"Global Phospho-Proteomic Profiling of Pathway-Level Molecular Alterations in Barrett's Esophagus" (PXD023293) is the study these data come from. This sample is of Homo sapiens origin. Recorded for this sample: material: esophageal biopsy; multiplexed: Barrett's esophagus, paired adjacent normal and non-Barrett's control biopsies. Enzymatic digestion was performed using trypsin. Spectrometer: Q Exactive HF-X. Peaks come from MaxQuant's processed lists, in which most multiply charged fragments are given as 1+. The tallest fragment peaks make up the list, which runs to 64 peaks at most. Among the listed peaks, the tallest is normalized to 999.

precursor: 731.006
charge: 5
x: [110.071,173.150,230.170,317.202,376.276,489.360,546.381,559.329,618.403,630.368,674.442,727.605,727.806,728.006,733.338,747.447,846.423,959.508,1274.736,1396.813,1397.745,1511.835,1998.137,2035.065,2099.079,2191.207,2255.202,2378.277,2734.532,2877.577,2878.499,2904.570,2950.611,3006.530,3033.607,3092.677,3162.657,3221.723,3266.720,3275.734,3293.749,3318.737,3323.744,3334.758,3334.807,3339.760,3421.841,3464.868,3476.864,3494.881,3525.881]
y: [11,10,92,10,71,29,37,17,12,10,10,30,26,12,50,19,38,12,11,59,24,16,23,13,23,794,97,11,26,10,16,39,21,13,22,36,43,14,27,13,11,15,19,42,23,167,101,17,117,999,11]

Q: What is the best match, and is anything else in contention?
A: [+229.1629]-SLEAASEK[+229.1629]YSEK[+229.1629]EDK[+229.1629]YEEEIK[+229.1629] 0.99

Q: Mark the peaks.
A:
y1 376.28
y2 489.36
y3 618.40
y4 747.45
y7 1396.81
y8 1511.84
y10 1998.14
y14 2734.53
y16 2950.61
y18 3092.68
y19 3221.72
y20 3334.81
b1 317.20
b3 559.33
b4 630.37
b8 1274.74
b14 2255.20
b17 2904.57
b18 3033.61
b19 3162.66
b20 3275.73
precursor-NH3(5+) 727.61
intact tag 230.17
precursor-NH3(5+)+i 727.81
precursor-NH3(5+)+2i 728.01

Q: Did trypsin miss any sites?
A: 3, namely after K8, K12 and K15.

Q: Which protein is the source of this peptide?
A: Tropomyosin alpha-4 chain (TPM4, P67936), residues 170 to 190.